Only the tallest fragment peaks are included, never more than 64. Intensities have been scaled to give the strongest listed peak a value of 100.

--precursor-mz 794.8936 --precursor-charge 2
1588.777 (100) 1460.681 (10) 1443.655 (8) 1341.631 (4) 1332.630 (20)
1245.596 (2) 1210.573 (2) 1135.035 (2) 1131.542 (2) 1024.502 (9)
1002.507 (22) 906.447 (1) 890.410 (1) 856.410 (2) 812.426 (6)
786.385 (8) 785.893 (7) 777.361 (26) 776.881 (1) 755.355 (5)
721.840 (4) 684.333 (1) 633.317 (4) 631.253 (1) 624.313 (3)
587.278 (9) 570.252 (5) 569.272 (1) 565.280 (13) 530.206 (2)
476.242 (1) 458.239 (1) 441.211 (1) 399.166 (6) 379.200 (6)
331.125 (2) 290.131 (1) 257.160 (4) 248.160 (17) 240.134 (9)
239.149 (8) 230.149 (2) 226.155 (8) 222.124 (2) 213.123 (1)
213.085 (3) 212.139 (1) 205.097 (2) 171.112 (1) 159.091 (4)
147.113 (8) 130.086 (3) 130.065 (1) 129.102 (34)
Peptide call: KQSNEPKPDWMTK
Estimated confidence: 0.99
Also possible: none
PTMs: none; Elemental formula: C69H109N19O22S; Monoisotopic mass: 1587.7715 Da; Matched intensity: 95%; Bond coverage: 11 of 12; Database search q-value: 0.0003; Taxon: Nematostella vectensis; Measured neutral mass: 1587.773 Da; Stretches of unproven order: P8-D9
Matched peaks: 1588.777 (prec) | 129.102 (y1-H2O) | 777.361 (y6) | 1002.507 (y8) | 1332.630 (y11) | 248.160 (y2) | 565.280 (y4) | 1460.681 (y12) | 1024.502 (b9) | 587.278 (b5) | 240.134 (b2-NH3) | 786.385 (prec-NH3^2+) | 239.149 (b2-H2O) | 147.113 (y1) | 1443.655 (y12-NH3) | 226.155 (int(PK)) | 785.893 (prec-H2O^2+) | 812.426 (b7) | 399.166 (int(PDW)) | 379.200 (y3) | 570.252 (b5-NH3) | 755.355 (int(PKPDWM)) | 159.091 (immonium W) | 1341.631 (b11) | 257.160 (b2) | 721.840 (b12^2+) | 624.313 (int(PKPDW)) | 130.086 (y1-NH3) | 213.085 (int(PD)) | 1245.596 (y10) | 331.125 (int(SNE)) | 230.149 (y2-H2O) | 530.206 (int(PDWM)) | 1210.573 (b10) | 1131.542 (y9) | 569.272 (b5-H2O) | 458.239 (b4) | 684.333 (b6) | 441.211 (b4-NH3) | 631.253 (int(PDWMT))

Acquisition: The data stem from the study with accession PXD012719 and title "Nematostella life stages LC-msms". The sample under study is from Nematostella vectensis. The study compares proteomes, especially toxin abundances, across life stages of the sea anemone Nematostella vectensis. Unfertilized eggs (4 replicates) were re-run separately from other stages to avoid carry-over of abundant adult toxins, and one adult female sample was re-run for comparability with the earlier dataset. Proteins were cut into peptides with trypsin. Recorded on Q Exactive. Charge deconvolution was applied to those fragments whose charge was readable.